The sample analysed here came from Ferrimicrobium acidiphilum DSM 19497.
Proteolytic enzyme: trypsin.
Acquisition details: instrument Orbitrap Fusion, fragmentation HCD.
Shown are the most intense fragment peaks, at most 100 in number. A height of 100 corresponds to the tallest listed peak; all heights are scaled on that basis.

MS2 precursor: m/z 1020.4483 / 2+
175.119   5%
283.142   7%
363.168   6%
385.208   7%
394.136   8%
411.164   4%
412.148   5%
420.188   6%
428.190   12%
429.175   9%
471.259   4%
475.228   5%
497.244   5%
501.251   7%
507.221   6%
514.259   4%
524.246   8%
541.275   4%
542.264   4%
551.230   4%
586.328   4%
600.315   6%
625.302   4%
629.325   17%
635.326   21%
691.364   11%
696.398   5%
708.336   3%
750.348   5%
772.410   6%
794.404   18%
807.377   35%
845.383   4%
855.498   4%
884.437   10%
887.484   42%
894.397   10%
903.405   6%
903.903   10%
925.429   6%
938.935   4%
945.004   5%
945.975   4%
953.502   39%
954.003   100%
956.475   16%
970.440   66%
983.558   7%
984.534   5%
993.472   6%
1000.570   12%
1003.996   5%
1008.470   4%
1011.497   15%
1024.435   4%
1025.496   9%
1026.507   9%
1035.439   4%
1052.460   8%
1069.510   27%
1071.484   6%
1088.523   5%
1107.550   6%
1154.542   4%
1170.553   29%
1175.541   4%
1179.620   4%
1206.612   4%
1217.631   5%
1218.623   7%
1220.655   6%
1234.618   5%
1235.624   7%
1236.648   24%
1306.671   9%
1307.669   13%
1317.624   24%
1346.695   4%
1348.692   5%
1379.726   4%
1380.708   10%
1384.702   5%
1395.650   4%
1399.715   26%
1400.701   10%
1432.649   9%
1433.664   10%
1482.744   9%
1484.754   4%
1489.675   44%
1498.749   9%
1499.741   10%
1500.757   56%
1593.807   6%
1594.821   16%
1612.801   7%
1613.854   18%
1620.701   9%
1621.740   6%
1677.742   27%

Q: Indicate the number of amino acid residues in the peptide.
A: Residues: 18.

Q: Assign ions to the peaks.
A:
y1	175.119
y5	635.326
y6	750.348
y7	807.377
y8	970.440
y9	1069.510
y10	1170.553
y11	1317.624
y12	1432.649
y13	1489.675
y14	1620.701
y15	1677.742
y16 2+	903.405
y17 2+	938.935
b3	363.168
b4	420.188
b5	551.230
y16-H2O 2+	894.397
b10-H2O	1052.460
internal-DGQQ	429.175
y16 2+ iso1	903.903
y12 iso1	1433.664

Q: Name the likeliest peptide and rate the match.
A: YAQGMGDFTVYGDGQQFR (firm, 99%)

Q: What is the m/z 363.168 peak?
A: Peak at m/z 363.168, assigned b3: the first 3 residues (YAQ), charge 1+.

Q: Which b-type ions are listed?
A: b3, b4 and b5.

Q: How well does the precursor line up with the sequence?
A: Using the theoretical m/z of 1020.4494, one obtains an error of -1.1 ppm.